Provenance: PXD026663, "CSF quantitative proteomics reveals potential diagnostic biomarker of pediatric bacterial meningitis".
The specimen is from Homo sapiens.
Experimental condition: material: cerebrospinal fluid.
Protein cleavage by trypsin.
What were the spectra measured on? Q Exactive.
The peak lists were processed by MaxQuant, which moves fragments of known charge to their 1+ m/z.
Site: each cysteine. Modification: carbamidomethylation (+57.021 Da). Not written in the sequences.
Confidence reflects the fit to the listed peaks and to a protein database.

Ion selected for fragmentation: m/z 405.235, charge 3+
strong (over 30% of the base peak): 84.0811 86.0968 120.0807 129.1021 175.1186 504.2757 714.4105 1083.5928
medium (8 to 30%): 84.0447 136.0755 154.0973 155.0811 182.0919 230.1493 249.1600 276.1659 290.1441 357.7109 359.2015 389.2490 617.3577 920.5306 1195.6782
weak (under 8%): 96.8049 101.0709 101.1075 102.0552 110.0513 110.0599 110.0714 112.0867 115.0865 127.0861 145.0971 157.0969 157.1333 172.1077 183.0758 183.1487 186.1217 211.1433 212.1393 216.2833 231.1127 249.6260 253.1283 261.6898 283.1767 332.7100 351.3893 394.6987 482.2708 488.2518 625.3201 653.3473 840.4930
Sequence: QAATKPLDLTR, almost certain
Mods: none
Formula: C52H92N16O17
Monoisotopic mass: 1212.6826 Da
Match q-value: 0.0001
Species: Homo sapiens
Assigned peaks: Imm-Q-17 = 84.04, Imm-K-17 = 84.08, Imm-L/I = 86.10, a1 = 101.07, Imm-K = 101.11, Imm-R-17 = 112.09, a2 = 172.11, y1 = 175.12, b2-18 = 182.09, b2-17 = 183.08, y3-18^2 = 186.12, b3-18 = 253.13, y2 = 276.17, y6^2 = 357.71, y3 = 389.25, b5-18 = 482.27, y4 = 504.28, y5 = 617.36, y6 = 714.41